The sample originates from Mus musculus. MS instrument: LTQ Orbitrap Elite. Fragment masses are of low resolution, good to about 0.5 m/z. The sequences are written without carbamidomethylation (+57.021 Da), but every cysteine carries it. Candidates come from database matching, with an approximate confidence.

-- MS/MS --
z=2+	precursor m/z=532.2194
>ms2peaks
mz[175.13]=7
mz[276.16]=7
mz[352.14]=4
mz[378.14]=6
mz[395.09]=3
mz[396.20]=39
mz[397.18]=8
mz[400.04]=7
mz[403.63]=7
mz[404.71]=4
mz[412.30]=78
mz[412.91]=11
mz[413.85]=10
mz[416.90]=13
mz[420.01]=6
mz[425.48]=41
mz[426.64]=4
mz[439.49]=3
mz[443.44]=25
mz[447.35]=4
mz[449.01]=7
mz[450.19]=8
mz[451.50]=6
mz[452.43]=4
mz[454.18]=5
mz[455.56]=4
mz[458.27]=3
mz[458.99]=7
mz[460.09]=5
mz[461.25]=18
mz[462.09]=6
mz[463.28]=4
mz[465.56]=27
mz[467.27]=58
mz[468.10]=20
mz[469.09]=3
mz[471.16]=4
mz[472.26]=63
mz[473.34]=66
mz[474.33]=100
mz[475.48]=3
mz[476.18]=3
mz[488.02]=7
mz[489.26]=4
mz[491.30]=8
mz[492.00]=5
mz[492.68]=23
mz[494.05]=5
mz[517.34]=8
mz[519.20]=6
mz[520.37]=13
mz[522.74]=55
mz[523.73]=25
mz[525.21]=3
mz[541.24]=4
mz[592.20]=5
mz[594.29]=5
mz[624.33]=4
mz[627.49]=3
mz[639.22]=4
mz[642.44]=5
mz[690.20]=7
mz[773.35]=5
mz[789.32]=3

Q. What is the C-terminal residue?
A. It is arginine (R).

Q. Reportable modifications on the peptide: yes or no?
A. Yes, specifically phosphorylation on S1 and phosphorylation on S4.

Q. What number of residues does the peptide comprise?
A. A total of 8 residues.

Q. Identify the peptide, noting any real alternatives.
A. S[Phospho]RTS[Phospho]PVTR
Confidence in the match: fairly high

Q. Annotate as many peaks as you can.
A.
175.13  y1
276.16  y2
472.26  y4
639.22  y5
592.20  b4
454.18  y4-H2O
541.24  y5-H3PO4
642.44  y6-H3PO4
494.05  b4-H3PO4
690.20  b6-H3PO4
396.20  b7-H3PO4++
522.74  precursor-H2O++

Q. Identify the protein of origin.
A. Serine/arginine repetitive matrix protein 2 (Srrm2, Q8BTI8), residues 1924 to 1931.